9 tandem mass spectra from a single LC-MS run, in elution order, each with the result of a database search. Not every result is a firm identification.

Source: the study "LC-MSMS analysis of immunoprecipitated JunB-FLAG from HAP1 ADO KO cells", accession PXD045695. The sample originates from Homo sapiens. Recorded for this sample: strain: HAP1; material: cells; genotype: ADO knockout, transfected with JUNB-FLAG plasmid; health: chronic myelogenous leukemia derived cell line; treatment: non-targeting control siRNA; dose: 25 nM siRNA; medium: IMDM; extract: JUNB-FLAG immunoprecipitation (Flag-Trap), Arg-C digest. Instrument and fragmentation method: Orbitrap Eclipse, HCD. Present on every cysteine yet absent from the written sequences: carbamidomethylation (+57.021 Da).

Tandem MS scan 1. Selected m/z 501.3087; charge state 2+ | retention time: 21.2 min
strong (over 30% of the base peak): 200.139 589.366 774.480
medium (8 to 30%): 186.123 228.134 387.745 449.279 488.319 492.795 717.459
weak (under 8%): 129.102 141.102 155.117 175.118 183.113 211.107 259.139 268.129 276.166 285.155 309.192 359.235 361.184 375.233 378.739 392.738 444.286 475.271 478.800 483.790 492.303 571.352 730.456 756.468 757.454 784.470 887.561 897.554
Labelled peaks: 175.118: y1 +R | 276.166: y2 +T | 375.233: y3 +V | 488.319: y4 +L | 589.366: y5 +T | 717.459: y6 +K | 359.235: y6^2 | 774.480: y7 +G | 387.745: y7^2 | 887.561: y8 +I | 444.286: y8^2 | 228.134: b2 +NI | 285.155: b3 +G | 259.139: y2-NH3 | 571.352: y5-H2O | 756.468: y7-H2O | 757.454: y7-NH3 | 378.739: y7-H2O^2 | 211.107: b2-NH3 | 268.129: b3-NH3 | 200.139: a2 | 492.303: precursor-H2O^2 | 492.795: precursor-NH3^2 | 186.123: int(GK)
Peptide call: NIGKTLVTR
Confidence in the match: 99%
Modifications: none; Elemental formula: C43H80N14O13; Calculated monoisotopic mass: 1000.6029 Da; Explained intensity: 87%; Bonds covered: 8 of 8

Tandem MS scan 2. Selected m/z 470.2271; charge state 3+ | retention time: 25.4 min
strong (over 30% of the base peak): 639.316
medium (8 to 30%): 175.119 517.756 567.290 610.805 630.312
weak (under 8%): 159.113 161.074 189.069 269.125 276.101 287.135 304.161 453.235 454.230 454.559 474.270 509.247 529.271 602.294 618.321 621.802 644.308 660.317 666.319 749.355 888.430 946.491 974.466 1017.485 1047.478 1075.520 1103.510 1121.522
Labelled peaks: 175.119: y1 +R | 304.161: y2 +E | 474.270: y4 +GI | 618.321: y6 +GS | 749.355: y7 +M | 453.235: y8^2 +R | 517.756: y9^2 +E | 567.290: y10^2 +V | 610.805: y11^2 +S | 639.316: y12^2 +G | 189.069: b2 +MG | 276.101: b3 +S | 660.317: b6 +VER | 287.135: y2-NH3 | 888.430: y8-NH3 | 1017.485: y9-NH3 | 509.247: y9-NH3^2 | 602.294: y11-NH3^2 | 630.312: y12-H2O^2 | 161.074: a2
Peptide call: MGSVERMGSGIER
Confidence in the match: 99%
Modifications: none; Elemental formula: C55H97N19O20S2; Calculated monoisotopic mass: 1407.6599 Da; Explained intensity: 86%; Bonds covered: 10 of 12

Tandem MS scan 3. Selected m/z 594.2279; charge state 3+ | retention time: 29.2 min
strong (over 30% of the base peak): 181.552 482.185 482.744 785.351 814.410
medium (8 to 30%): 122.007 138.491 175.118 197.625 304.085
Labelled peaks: 175.118: y1 +R | 482.185: y3 +M(+15.99)C | 785.351: y6 +GFV
Peptide call: CSVCSCQNGFVM(+15.99)CR
Confidence in the match: 60%

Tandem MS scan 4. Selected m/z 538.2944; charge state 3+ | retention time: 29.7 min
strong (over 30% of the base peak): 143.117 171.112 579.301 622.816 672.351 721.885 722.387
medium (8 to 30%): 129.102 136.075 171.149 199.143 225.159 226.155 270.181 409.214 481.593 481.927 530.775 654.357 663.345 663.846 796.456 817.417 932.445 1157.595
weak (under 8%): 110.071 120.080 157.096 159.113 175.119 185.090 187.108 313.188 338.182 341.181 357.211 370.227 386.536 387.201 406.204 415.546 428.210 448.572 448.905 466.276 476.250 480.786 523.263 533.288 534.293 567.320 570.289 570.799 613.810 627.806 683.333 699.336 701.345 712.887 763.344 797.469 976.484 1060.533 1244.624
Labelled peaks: 175.119: y1 +R | 338.182: y2 +Y | 466.276: y3 +K | 567.320: y4 +T | 654.357: y5 +S | 817.417: y6 +Y | 409.214: y6^2 | 932.445: y7 +D | 1060.533: y8 +K | 530.775: y8^2 | 1157.595: y9 +P | 579.301: y9^2 | 1244.624: y10 +S | 622.816: y10^2 | 672.351: y11^2 +V | 448.572: y11^3 | 721.885: y12^2 +V | 481.593: y12^3 | 171.112: b2 +GL | 270.181: b3 +V | 796.456: b8 | 613.810: y10-H2O^2 | 663.345: y11-H2O^2 | 712.887: y12-H2O^2 | 143.117: a2 | 159.113: int(VS-CO) | 171.149: int(VV-CO) | 187.108: int(VS) | 199.143: int(VV) | 226.155: int(PK) | 313.188: int(SPK) | 341.181: int(PKD) | 428.210: int(SPKD) | 136.075: Y immonium | 448.905: y11^3 iso1 | 481.927: y12^3 iso1 | 663.846: y11-H2O^2 iso1 | 722.387: y12^2 iso1
Peptide call: GLVVSPKDYSTKYR
Confidence in the match: 99%
Modifications: none; Elemental formula: C73H117N19O22; Calculated monoisotopic mass: 1611.8621 Da; Explained intensity: 87%; Bonds covered: 12 of 13

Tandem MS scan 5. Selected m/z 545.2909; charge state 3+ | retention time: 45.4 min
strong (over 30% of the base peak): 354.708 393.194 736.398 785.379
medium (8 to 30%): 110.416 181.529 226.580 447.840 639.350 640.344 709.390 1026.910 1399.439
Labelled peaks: 785.379: y8 | 393.194: y8^2 | 639.350: b5 | 736.398: b6 +P
Peptide call: ISKFYPIPSLHSTGS
Confidence in the match: 60%

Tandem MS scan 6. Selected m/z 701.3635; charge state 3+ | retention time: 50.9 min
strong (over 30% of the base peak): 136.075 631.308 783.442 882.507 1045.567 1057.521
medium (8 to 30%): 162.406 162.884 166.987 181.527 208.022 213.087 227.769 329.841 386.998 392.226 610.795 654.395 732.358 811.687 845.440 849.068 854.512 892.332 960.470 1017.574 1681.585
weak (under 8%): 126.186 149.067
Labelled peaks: 631.308: y5 | 732.358: y6 +T | 845.440: y7 +L | 960.470: y8 +D | 1057.521: y9 +P | 610.795: y10^2 +Y | 654.395: b6 | 783.442: b7 +E | 392.226: b7^2 | 882.507: b8 +V | 1045.567: b9 +Y | 854.512: a8 | 1017.574: a9 | 213.087: int(PD) | 136.075: Y immonium
Peptide call: LRAALEEVYPDLTPEETR
Confidence in the match: 90%
Modifications: none; Elemental formula: C92H148N24O32; Calculated monoisotopic mass: 2101.0691 Da; Explained intensity: 79%; Bonds covered: 8 of 17

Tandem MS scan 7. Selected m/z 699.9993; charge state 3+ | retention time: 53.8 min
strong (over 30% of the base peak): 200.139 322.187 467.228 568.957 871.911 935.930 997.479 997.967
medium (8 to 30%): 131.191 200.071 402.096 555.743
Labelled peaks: 322.187: y2 +FR | 935.930: y14^2 | 200.139: a2
Peptide call: NLEENCCVRPLYIDFR
Confidence in the match: 60%

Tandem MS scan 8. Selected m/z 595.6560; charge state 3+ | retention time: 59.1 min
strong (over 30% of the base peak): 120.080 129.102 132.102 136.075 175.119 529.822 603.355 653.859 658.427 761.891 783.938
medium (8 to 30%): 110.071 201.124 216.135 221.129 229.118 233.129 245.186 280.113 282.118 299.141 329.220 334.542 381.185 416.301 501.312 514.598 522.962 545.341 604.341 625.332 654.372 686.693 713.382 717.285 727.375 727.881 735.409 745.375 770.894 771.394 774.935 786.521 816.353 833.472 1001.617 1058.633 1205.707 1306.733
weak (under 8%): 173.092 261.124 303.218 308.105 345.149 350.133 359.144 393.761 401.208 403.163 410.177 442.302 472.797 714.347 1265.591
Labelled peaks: 132.102: y1 +I | 245.186: y2 +L | 216.135: b2 +SK | 329.220: b3 +L | 442.302: b4 +I | 625.332: b11^2 | 727.375: b13^2 +GF | 770.894: b14^2 +S | 761.891: b14-H2O^2 | 110.071: H immonium | 120.080: F immonium | 771.394: b14^2 iso1
Peptide call: SKLIQAIDHNEGFSLI
Confidence in the match: 90%
Modifications: none; Elemental formula: C80H129N21O25; Calculated monoisotopic mass: 1783.9468 Da; Explained intensity: 21%; Bonds covered: 7 of 15

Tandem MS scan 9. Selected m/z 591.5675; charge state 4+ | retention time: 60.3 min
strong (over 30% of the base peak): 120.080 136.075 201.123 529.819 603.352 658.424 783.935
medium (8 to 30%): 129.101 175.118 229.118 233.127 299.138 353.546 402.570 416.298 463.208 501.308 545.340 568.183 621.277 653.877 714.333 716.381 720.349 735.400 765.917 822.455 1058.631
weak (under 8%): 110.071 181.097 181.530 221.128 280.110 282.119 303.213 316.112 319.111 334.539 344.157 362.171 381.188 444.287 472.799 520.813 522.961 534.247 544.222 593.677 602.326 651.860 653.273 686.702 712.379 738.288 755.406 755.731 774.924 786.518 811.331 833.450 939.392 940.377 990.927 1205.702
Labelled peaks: 175.118: y1 +R | 463.208: y4 +ACG | 534.247: y5 +A | 621.277: y6 +S | 720.349: y7 +V | 712.379: y20^3 | 755.406: y21^3 +E | 229.118: b2 +VE | 651.860: b12^2 | 716.381: b13^2 +E | 765.917: b14^2 +V | 822.455: b15^2 +I | 201.123: a2 | 110.071: H immonium
Peptide call: VEAPRLIEGLSHEVIVSAACGR
Confidence in the match: 90%
Modifications: only the fixed ones; Elemental formula: C101H171N31O32S; Calculated monoisotopic mass: 2362.2427 Da; Explained intensity: 21%; Bonds covered: 10 of 21